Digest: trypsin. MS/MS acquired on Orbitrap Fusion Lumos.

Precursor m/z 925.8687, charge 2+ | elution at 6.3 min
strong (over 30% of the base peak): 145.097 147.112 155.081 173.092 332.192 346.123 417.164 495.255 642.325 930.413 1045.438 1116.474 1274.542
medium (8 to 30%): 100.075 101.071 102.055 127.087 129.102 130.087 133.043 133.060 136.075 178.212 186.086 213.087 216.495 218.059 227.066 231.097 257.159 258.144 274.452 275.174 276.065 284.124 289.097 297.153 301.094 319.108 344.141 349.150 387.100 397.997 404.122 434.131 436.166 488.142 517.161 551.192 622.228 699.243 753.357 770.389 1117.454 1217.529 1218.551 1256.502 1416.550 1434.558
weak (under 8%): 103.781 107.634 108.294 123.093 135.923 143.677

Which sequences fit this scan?
ATEDC[Carbamidomethyl]GTADC[Carbamidomethyl]QFYGQK (very strong, 99%)

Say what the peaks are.
101.071 is Q immonium; 102.055 is E immonium; 129.102 is y1-H2O; 130.087 is y1-NH3; 133.043 is C(cam) immonium; 136.075 is Y immonium; 145.097 is a2; 147.112 is y1; 155.081 is b2-H2O; 173.092 is b2; 186.086 is int(GQ); 213.087 is int(TE-H2O); 218.059 is int(C[Carbamidomethyl]G); 231.097 is int(TE); 257.159 is y2-H2O; 258.144 is y2-NH3; 275.174 is y2; 276.065 is int(DC[Carbamidomethyl]); 284.124 is b3-H2O; 289.097 is int(C[Carbamidomethyl]Q); 301.094 is int(C[Carbamidomethyl]GT-H2O); 319.108 is int(C[Carbamidomethyl]GT); 332.192 is y3; 346.123 is int(TED); 349.150 is int(YGQ); 404.122 is int(DC[Carbamidomethyl]Q); 417.164 is b4; 434.131 is int(DC[Carbamidomethyl]GT); 436.166 is int(C[Carbamidomethyl]QF); 495.255 is y4; 551.192 is int(DC[Carbamidomethyl]QF); 642.325 is y5; 753.357 is y6-NH3; 770.389 is y6; 930.413 is y7; 1045.438 is y8; 1116.474 is y9; 1217.529 is y10; 1274.542 is y11; 1416.550 is y12-H2O; 1434.558 is y12

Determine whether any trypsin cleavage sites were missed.
None present.

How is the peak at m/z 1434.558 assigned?
m/z 1434.558 is y12: the last 12 residues (CGTADCQFYGQK), charge 1+.

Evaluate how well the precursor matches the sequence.
We calculate m/z 925.8696, so the error is -1.0 ppm.

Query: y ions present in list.
y1, y2, y3, y4, y5, y6, y7, y8, y9, y10, y11 and y12.